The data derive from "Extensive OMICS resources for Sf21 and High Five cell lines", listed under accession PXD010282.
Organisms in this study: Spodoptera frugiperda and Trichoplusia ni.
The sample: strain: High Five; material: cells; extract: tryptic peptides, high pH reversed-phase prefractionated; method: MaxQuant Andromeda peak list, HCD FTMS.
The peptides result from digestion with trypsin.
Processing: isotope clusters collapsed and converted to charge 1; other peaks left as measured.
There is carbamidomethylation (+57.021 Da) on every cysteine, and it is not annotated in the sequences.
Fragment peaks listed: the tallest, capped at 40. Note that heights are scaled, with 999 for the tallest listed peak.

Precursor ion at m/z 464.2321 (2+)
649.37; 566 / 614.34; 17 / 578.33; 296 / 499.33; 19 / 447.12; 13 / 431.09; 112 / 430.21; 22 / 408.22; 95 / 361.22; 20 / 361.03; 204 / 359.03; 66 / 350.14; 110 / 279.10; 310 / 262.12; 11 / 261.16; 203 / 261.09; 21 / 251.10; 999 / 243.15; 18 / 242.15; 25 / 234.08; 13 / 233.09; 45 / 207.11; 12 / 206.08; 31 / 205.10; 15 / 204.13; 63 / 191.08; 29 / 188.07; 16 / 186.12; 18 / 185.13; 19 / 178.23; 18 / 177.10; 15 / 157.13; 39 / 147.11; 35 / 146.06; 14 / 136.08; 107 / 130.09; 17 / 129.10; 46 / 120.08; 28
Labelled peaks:
- y1 +K, 147.11
- y2 +G, 204.13
- y3 +G, 261.16
- y4 +F, 408.22
- y6 +IG, 578.33
- y7 +A, 649.37
- b2 +DY, 279.10
- b3 +A, 350.14
- y1-H2O, 129.10
- y1-NH3, 130.09
- y2-H2O, 186.12
- y3-H2O, 243.15
- b2-H2O, 261.09
- a2, 251.10
- internal-AI-CO, 157.13
- internal-GF-CO, 177.10
- internal-AI, 185.13
- internal-GF, 205.10
- internal-AIG, 242.15
- internal-GFG, 262.12
- imm. F, 120.08
- imm. Y, 136.08
Top hit: DYAIGFGGK (prob. 0.99)
PTMs: none
Molecular formula: C43H62N10O13
Calculated mass: 926.4498 Da
Mass error: -0.1 ppm
Matched intensity: 82%
Cleavages seen: 6 of 8
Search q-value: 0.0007
Observed mass: 926.450 Da
Order not fixed by the main ion series: D1-Y2, I4-G5